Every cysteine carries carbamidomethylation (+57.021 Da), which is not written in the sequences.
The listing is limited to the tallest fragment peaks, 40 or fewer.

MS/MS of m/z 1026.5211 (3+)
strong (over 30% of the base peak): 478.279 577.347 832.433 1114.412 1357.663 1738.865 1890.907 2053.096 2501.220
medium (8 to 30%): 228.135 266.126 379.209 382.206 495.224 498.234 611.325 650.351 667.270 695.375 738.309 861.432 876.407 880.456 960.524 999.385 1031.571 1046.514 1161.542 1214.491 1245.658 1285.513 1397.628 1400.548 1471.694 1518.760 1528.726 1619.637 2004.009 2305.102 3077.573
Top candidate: AHGLVVPVWDLPSGMSADDVAKPAAAFAER (strong)
Modifications: none | Calculated mass: 3076.5440 Da | Mass error: -0.8 ppm | Share of listed intensity explained: 48% | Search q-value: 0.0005 | Protein match: Preprotein translocase subunit SecA (SRIMR7_19080, A0ABY3Z1X5) | Precursor neutral mass: 3076.541 Da
What each peak is: y8 = 832.433; y9 = 960.524; y10 = 1031.571; y12 = 1245.658; y15 = 1518.760; y19 = 1890.907; y20 = 2004.009; y22 = 2305.102; y24 = 2501.220; b3 = 266.126; b4 = 379.209; b5 = 478.279; b6 = 577.347; precursor = 3077.573; int. PVWD = 498.234; int. PVWDL = 611.325

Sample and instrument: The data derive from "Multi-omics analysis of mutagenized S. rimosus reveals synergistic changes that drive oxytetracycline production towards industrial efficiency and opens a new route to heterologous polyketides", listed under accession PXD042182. This sample is of Streptomyces rimosus subsp. rimosus origin. Conditions of this sample: material: cells. The peptides come from proteins digested with trypsin. The instrument was Q Exactive HF. Fragment m/z values are singly charged equivalents where a charge could be assigned, and as recorded otherwise.